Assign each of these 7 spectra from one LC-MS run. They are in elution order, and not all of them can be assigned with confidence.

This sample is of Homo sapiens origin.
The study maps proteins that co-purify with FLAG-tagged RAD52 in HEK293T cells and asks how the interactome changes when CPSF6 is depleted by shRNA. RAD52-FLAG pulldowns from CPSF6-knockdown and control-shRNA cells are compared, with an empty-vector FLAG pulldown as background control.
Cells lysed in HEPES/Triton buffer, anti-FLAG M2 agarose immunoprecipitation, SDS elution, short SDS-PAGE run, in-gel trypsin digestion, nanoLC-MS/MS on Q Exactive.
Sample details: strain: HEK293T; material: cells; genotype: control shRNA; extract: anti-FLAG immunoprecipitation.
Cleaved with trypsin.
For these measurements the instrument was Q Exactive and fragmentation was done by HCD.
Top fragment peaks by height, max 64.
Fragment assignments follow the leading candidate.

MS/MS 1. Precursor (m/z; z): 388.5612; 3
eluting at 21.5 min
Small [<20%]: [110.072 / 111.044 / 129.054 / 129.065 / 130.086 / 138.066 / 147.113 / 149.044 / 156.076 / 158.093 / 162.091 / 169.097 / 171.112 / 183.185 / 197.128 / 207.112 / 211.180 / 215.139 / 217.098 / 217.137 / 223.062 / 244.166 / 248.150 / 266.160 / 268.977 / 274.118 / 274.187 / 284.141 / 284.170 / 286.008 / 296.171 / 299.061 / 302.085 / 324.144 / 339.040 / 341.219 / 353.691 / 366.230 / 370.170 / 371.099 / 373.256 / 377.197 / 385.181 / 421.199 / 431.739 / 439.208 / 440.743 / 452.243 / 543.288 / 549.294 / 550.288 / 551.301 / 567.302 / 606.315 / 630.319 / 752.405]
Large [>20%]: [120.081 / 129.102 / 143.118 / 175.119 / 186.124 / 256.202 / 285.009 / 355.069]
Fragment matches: y_1 = 147.113; y_2 = 284.170; y_4 = 567.302; y_8++ = 440.743; b_1 = 171.112; b_3 = 341.219; y_1-H2O = 129.102; y_1-NH3 = 130.086; y_2-H2O = 266.160; y_4-H2O = 549.294; a_1 = 143.118; a_2 = 256.202; int(PWH) = 421.199; imm H = 110.072
Top candidate: (+57.02)-IIGAGKPWHK
Estimated confidence: 0.75

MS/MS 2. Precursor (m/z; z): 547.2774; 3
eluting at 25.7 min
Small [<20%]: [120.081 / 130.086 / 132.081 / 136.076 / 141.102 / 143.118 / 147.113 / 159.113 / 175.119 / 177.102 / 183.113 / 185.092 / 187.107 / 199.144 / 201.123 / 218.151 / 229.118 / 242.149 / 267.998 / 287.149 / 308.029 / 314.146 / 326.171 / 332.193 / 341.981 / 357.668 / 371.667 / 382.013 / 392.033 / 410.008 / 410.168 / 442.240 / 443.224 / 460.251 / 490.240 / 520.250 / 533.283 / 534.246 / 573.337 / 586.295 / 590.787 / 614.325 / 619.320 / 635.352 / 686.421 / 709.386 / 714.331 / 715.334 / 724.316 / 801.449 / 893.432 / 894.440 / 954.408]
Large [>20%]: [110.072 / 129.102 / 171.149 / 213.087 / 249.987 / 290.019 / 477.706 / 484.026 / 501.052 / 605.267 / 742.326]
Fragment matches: y_1 = 147.113; y_2 = 218.151; y_3 = 332.193; y_4 = 460.251; y_5 = 573.337; y_6 = 686.421; y_7 = 801.449; b_3 = 490.240; b_4 = 605.267; b_5 = 742.326; b_5++ = 371.667; b_7 = 954.408; b_7++ = 477.706; b_8++ = 534.246; b_9++ = 590.787; y_1-H2O = 129.102; y_1-NH3 = 130.086; y_2-NH3 = 201.123; y_4-H2O = 442.240; y_4-NH3 = 443.224; b_5-H2O = 724.316; a_1 = 177.102; a_5 = 714.331; int(QNA) = 314.146; int(PDL) = 326.171; imm H = 110.072; imm F = 120.081
Top candidate: (+57.02)-FREDHPDLIQNAK
Estimated confidence: 0.30
Alternatives: FRE(+57.02)DHPDLIQNAK, 0.25; FRED(+57.02)HPDLIQNAK, 0.15
Too few site-determining ions to place the modification firmly.

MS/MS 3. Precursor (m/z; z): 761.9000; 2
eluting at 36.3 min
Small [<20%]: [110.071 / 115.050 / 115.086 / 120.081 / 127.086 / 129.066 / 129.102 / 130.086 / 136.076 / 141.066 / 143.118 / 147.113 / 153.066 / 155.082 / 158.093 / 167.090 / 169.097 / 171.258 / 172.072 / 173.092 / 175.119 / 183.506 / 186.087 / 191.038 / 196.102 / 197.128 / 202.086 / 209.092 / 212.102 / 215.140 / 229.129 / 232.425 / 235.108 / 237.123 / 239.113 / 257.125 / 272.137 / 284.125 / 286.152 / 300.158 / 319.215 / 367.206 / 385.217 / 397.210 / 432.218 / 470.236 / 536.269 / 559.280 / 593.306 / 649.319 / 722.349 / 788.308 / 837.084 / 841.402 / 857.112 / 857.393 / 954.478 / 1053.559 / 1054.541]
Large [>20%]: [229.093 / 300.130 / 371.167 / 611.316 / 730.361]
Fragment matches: y_1 = 147.113; y_3 = 385.217; y_5 = 611.316; y_7 = 841.402; y_8 = 954.478; y_9 = 1053.559; b_1 = 115.050; b_2 = 172.072; b_3 = 229.093; b_4 = 300.130; b_5 = 371.167; b_6 = 470.236; y_1-H2O = 129.102; y_1-NH3 = 130.086; y_3-H2O = 367.206; y_5-H2O = 593.306; y_6-H2O = 722.349; a_4 = 272.137; int(GA) = 129.066; int(GGA) = 186.087; int(IT-H2O) = 197.128; int(IT) = 215.140; int(HT) = 239.113; int(GGAA) = 257.125; imm H = 110.071
Top candidate: (+43.01)-AGGAAVVITEPEHTK
Estimated confidence: 0.90
Modified residues: carbamylation on the N-terminus
Calculated monoisotopic mass: 1521.7787 Da
Precursor error: +4.4 ppm
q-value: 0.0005

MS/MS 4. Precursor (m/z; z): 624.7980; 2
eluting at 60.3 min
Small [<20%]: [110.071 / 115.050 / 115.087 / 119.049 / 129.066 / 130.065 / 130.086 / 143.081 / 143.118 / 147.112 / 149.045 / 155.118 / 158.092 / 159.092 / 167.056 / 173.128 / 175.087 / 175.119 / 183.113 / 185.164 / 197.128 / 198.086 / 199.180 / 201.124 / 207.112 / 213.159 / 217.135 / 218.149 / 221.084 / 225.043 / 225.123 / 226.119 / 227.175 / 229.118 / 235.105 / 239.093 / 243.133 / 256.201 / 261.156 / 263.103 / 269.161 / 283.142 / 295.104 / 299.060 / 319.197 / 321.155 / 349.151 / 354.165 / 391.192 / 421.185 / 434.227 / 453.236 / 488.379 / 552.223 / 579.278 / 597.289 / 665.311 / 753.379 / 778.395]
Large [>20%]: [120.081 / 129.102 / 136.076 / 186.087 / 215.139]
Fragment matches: y_1 = 147.112; y_2 = 218.149; y_3 = 319.197; y_4 = 434.227; y_5 = 597.289; y_7 = 753.379; b_1 = 115.050; b_2 = 186.087; b_3 = 349.151; y_1-H2O = 129.102; y_1-NH3 = 130.086; y_2-NH3 = 201.124; y_5-H2O = 579.278; a_2 = 158.092; a_3 = 321.155; imm F = 120.081; imm Y = 136.076
Top candidate: (+43.01)-AAYFGVYDTAK
Estimated confidence: 0.90
Modified residues: carbamylation on the N-terminus
Calculated monoisotopic mass: 1247.5823 Da
Precursor error: -0.6 ppm
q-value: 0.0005

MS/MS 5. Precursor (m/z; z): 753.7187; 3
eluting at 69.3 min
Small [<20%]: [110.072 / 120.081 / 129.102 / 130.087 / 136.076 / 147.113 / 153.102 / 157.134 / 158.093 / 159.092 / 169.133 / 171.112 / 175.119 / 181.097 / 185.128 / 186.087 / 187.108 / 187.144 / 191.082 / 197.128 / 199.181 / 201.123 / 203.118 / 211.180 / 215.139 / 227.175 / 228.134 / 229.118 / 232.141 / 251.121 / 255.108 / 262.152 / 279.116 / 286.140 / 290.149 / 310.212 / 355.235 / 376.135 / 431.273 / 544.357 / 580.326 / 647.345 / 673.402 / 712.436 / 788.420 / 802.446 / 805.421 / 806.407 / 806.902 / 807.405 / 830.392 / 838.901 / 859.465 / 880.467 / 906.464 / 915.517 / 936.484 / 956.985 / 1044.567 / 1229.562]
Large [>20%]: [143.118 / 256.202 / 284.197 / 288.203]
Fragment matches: y_1 = 147.113; y_3 = 431.273; y_4 = 544.357; y_5 = 673.402; y_6 = 802.446; y_7 = 915.517; y_8 = 1044.567; y_13++ = 838.901; b_1 = 171.112; b_2 = 284.197; b_3 = 355.235; y_1-H2O = 129.102; y_1-NH3 = 130.087; y_13-CH4SO++ = 806.902; y_13-NH3++ = 830.392; a_1 = 143.118; a_2 = 256.202; int(LA-CO) = 157.134; int(LA) = 185.128; int(LD-CO) = 201.123; int(LD) = 229.118; int(PMM(+15.99)) = 376.135; y_13-CH4SO++ isotope = 807.405
Top candidate: (+57.02)-LLALDPMM(+15.99)EQEIEEIRQK
Estimated confidence: 0.55
Alternatives: (+57.02)-LLALDPM(+15.99)MEQEIEEIRQK, 0.35
Too few site-determining ions to place the modification firmly.

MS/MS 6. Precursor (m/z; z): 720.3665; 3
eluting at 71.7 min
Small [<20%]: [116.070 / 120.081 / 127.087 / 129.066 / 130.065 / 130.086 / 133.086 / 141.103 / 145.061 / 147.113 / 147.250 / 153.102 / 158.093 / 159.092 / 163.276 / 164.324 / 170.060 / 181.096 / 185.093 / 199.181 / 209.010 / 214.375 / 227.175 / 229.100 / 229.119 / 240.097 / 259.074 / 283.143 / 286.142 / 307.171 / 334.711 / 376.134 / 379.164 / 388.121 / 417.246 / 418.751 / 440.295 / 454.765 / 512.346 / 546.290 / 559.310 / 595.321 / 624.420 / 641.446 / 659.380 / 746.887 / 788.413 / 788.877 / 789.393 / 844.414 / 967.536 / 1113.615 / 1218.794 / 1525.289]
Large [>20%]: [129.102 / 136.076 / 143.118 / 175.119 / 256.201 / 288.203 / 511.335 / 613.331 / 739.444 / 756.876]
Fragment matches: y_1 = 175.119; y_2 = 288.203; y_3 = 417.246; y_4 = 546.290; y_5 = 659.380; y_6 = 788.413; b_3 = 440.295; b_4 = 511.335; b_5 = 624.420; b_6 = 739.444; b_7++ = 418.751; b_8 = 967.536; y_1-NH3 = 158.093; int(PMM(+15.99)) = 376.134
Top candidate: (+57.02)-RLLALDPMM(+15.99)EQEIEEIR
Estimated confidence: 0.70

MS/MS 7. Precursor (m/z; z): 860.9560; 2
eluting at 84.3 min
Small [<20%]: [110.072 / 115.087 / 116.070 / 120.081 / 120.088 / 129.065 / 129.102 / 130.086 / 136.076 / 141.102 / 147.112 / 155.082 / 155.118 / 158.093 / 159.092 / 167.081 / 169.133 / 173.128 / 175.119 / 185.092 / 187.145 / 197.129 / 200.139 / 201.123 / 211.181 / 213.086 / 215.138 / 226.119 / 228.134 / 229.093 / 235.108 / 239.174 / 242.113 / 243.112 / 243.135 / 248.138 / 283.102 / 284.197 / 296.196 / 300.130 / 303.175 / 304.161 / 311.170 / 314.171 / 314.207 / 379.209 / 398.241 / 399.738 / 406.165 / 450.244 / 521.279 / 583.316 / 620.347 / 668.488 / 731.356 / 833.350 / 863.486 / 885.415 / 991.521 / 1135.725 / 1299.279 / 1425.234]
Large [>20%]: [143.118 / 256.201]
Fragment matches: y_1 = 175.119; y_2 = 303.175; y_3 = 450.244; y_4 = 521.279; y_5 = 620.347; y_8 = 991.521; b_2 = 284.197; b_3 = 398.241; b_5 = 583.316; y_1-NH3 = 158.093; a_1 = 143.118; a_2 = 256.201; int(LN-CO) = 200.139; int(EL-CO) = 215.138; int(LN) = 228.134; int(NN) = 229.093; int(EL) = 243.135; int(NNA) = 300.130; imm F = 120.081
Top candidate: (+57.02)-LLNNAFEELVAFQR
Estimated confidence: 0.75